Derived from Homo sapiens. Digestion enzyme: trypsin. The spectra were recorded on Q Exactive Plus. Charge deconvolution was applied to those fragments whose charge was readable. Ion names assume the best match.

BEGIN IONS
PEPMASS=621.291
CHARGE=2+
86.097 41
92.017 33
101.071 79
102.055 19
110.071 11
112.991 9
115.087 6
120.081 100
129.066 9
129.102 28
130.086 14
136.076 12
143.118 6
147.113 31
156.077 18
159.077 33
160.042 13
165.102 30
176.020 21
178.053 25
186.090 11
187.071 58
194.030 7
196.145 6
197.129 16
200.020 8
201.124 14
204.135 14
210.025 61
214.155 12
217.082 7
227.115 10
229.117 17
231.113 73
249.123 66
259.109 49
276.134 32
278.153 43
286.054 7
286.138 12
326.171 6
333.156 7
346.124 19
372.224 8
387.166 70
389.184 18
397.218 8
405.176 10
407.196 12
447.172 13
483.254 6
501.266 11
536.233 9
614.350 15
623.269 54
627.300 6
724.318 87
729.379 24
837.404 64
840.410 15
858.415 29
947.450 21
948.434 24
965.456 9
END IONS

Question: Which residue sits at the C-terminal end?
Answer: The residue is lysine (K).

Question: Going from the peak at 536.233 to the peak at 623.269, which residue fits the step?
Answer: A difference of 87.036 is observed; it matches serine (S), residue mass 87.032.

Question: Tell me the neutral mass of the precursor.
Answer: 1240.567 Da, i.e. (m/z − 1.00728) × 2.

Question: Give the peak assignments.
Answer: 147.113 is y(1), 278.153 is y(2), 407.196 is y(3), 536.233 is y(4), 623.269 is y(5), 724.318 is y(6), 837.404 is y(7), 965.456 is y(8), 405.176 is b(3), 129.102 is y(1)-H2O, 130.086 is y(1)-NH3, 389.184 is y(3)-H2O, 947.450 is y(8)-H2O, 948.434 is y(8)-NH3, 259.109 is b(2)-H2O, 387.166 is b(3)-H2O, 102.055 is a(1), 249.123 is a(2), 217.082 is int(SE), 276.134 is int(FQ), 346.124 is int(SEE), 447.172 is int(TSEE), 86.097 is imm. L/I, 101.071 is imm. Q, 120.081 is imm. F

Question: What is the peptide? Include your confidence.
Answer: EFQLTSEEMK
Match probability: 99%
Next best: none in contention

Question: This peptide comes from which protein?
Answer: Aldo-keto reductase family 1 member C1 (AKR1C1, Q04828), residues 285 to 294 (other genes whose proteins hold it: 1).

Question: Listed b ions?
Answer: b3.